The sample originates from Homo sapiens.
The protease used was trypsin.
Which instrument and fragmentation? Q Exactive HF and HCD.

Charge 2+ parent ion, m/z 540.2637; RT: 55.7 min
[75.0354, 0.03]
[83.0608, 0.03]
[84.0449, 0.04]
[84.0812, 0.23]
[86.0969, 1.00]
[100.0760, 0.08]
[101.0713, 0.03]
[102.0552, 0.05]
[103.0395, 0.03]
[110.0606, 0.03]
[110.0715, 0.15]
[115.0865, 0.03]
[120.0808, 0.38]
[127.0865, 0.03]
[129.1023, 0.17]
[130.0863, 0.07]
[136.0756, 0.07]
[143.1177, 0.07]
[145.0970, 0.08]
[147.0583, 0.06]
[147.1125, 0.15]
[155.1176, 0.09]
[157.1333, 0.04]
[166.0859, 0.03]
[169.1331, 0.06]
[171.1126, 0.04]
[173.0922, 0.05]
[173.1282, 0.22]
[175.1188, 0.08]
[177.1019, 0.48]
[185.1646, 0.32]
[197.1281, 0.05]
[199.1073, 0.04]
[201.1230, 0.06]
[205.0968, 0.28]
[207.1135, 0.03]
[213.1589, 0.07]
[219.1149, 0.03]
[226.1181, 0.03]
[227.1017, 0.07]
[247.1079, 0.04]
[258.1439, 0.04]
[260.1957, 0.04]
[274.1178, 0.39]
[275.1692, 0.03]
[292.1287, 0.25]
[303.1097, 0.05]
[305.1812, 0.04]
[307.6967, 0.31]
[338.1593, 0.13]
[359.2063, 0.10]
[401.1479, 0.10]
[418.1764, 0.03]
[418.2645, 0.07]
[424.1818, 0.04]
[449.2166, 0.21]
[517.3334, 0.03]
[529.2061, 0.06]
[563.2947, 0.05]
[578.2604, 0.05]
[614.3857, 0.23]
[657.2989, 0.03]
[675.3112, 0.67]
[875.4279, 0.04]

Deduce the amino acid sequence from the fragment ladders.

Taking the precursor at m/z 540.2637 with its charge of 2+, we get a neutral mass of 1078.513 Da.

The y-ion series, read from the C-terminus, with a start of 19.018 (water plus a proton):
y1 147.1125: +128.0947 = K
y2 275.1692: +128.0567 = Q
y3 449.2166: +174.0474 = C(+71.04)
y4 578.2604: +129.0438 = E
y5 675.3112: +97.0508 = P
y7 875.4279: +200.1167 = possibly L/I + S, or T + V
From the last y ion to the intact peptide (MH+): 204.09 = possibly F + G

We read the b series from the N-terminus, starting from a proton (1.007):
b2 205.0968: +204.0895 = possibly F + G
b3 292.1287: +87.0319 = S

From b 292.1287, y 675.3112 and the neutral mass: 113.09 = L/I

Together the steps give [204.0895 Da]SLPEC(+71.04)QK, with each open stretch written as its mass. Read L as L or I.

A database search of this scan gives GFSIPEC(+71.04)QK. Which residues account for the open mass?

204.0895 Da is GF, whose residues add up to 204.090.
Calculated mass 1078.512 Da; observed 1078.513 Da.

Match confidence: 0.99
Annotation: imm(L/I) (86.0969); y_5 (675.3112); a_2 (177.1019); b_3-H2O (274.1178); imm(F) (120.0808); b_2 (205.0968); b_3 (292.1287); imm(K-NH3) (84.0812); internal SI-CO (173.1282); y_3 (449.2166); y_1-H2O (129.1023); y_1 (147.1125); y_5^2 (338.1593); internal PEC(+71.04) (401.1479); y_1-NH3 (130.0863); internal PE (227.1017); internal PEC(+71.04)Q (529.2061); internal SI (201.1230); imm(E) (102.0552); y_4 (578.2604); internal C(+71.04)Q (303.1097); imm(E-H2O) (84.0449); y_7 (875.4279); y_2-NH3 (258.1439); internal PE-CO (199.1073); imm(Q) (101.0713); y_2 (275.1692); y_5-H2O (657.2989)